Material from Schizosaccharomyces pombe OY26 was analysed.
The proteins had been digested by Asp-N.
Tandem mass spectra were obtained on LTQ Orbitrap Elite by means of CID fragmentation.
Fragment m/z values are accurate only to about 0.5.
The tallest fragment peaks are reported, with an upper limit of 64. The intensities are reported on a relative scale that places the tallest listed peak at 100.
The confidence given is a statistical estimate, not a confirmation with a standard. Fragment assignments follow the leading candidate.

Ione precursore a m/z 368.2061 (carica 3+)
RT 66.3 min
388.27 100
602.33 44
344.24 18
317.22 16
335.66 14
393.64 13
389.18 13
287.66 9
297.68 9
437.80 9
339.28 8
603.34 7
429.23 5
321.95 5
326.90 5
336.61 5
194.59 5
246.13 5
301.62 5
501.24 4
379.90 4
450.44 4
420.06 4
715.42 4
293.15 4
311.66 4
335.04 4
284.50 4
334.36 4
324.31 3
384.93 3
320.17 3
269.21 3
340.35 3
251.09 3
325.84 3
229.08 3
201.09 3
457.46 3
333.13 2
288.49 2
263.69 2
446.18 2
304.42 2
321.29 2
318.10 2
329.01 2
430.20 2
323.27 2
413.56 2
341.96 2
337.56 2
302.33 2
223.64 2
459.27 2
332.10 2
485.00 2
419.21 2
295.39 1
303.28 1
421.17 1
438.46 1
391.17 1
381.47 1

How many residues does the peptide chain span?
10 amino acid residues.

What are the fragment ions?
{"y2 +AR": 246.13, "y3 +A": 317.22, "y4 +A": 388.27, "y5 +I": 501.24, "y8²⁺ +KNM": 437.80, "b5": 602.33, "b6 +I": 715.42, "b7²⁺ +A": 393.64, "b3-H2O": 339.28, "y4 M+1": 389.18, "b5 M+1": 603.34}

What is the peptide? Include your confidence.
DLKNMIAAAR
Est. probability: 99%
Next best: none